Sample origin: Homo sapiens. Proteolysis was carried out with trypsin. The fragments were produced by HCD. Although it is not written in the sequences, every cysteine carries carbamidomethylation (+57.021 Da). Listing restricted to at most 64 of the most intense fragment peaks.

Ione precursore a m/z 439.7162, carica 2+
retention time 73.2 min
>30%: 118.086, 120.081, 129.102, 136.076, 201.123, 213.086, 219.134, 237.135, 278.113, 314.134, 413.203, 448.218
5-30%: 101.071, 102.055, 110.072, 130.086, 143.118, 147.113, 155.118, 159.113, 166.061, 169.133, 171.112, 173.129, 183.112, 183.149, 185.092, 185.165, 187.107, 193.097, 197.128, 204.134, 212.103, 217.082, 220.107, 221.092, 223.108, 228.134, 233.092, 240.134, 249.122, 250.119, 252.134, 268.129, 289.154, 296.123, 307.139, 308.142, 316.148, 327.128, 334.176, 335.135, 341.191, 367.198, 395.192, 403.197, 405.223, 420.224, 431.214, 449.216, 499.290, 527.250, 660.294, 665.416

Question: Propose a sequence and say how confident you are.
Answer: IGYNPDTV, 95%

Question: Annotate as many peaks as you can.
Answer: {"y(1)": 118.09, "y(2)": 219.13, "y(4)": 431.21, "b(2)": 171.11, "b(3)": 334.18, "b(4)": 448.22, "b(6)": 660.29, "y(2)-H2O": 201.12, "y(3)-H2O": 316.15, "y(4)-H2O": 413.20, "y(5)-H2O": 527.25, "a(2)": 143.12, "a(4)": 420.22, "int. PDT-H2O": 296.12, "int. PDT": 314.13, "int. NPD": 327.13, "int. GYN": 335.14, "imm. Y": 136.08}

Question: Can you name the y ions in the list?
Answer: y1, y2 and y4.

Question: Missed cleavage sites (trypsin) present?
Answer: It has none.

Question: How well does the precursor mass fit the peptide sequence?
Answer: By calculation the m/z is 439.7164, which means an error of -0.3 ppm.

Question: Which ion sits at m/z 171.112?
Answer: The ion observed at m/z 171.112 is b(2). It represents the first 2 residues (IG), charge 1+.